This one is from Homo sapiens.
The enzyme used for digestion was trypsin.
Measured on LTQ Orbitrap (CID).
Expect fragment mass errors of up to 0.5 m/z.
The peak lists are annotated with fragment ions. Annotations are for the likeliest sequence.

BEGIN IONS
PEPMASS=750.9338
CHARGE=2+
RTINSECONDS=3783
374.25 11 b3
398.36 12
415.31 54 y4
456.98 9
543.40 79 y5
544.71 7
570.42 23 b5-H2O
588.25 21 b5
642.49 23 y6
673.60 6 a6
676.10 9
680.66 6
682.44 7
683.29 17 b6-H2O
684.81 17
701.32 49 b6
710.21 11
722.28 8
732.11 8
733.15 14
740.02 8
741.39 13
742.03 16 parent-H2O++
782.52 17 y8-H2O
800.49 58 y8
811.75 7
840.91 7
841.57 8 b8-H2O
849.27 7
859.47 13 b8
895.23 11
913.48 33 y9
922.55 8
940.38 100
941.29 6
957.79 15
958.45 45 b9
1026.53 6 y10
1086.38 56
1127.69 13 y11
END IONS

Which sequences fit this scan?
M[Oxidation]LITILGTVKPNAN, 0.99